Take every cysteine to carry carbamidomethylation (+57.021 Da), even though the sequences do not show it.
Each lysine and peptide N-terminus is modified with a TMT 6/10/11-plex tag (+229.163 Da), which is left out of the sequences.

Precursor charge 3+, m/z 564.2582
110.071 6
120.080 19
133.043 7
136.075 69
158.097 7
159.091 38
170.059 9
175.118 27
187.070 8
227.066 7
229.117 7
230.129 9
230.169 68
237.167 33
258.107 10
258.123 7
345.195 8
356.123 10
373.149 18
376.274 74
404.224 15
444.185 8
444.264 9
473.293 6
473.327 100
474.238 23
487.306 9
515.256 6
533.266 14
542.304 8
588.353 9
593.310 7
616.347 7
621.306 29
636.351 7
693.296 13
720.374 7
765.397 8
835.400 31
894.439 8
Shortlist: {"DEFVDYCEASAR": "almost certain, 99%"}
Theoretical neutral mass: 1689.7507 Da | Precursor mass error: +1.2 ppm | Matched intensity: 45% | Source protein: Uncharacterized protein (CHLRE_12g498200v5, A8JGK2) | Location: 133-144 | Organism: Chlamydomonas reinhardtii | Neutral mass: 1689.753 Da | Order not shown by the fragments: A9-A11
Identified fragments: 120.080 = F immonium | 133.043 = C(cam) immonium | 136.075 = Y immonium | 175.118 = y1 | 230.169 = tag ion | 345.195 = b1 | 404.224 = y4 | 474.238 = b2 | 515.256 = y5-H2O | 533.266 = y5 | 593.310 = a3 | 621.306 = b3 | 693.296 = y6 | 720.374 = b4 | 835.400 = b5

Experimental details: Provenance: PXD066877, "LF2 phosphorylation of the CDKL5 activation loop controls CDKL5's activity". Sample species: Chlamydomonas reinhardtii. The proteins underwent trypsin digestion. Dissociation method: HCD.